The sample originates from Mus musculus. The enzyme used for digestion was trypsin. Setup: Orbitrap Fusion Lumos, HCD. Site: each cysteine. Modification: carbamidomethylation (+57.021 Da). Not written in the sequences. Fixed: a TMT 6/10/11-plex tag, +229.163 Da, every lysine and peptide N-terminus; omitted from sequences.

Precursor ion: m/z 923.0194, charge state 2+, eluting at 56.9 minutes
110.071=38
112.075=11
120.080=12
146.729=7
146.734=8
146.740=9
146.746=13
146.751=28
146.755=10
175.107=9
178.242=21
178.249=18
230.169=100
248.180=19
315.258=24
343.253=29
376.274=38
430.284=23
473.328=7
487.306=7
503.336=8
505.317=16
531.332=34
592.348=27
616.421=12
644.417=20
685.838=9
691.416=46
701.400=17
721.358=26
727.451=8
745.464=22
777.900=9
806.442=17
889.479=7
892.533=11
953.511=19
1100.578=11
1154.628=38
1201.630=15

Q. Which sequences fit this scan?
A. ISTLTFFN[Deamidated]VSEK [0.99]

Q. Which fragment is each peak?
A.
m/z 376.27: y1
m/z 505.32: y2
m/z 592.35: y3
m/z 691.42: y4
m/z 806.44: y5
m/z 953.51: y6
m/z 1100.58: y7
m/z 1201.63: y8
m/z 343.25: b1
m/z 430.28: b2
m/z 531.33: b3
m/z 644.42: b4
m/z 745.46: b5
m/z 892.53: b6
m/z 1154.63: b8
m/z 487.31: y2-H2O
m/z 727.45: b5-H2O
m/z 315.26: a1
m/z 503.34: a3
m/z 616.42: a4
m/z 120.08: imm F
m/z 230.17: intact tag

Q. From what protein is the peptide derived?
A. Opioid binding protein/cell adhesion molecule-like (Opcml, G5E8G3), residues 278 to 289.

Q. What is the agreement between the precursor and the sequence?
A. -5.1 ppm, based on a calculated m/z of 923.0241.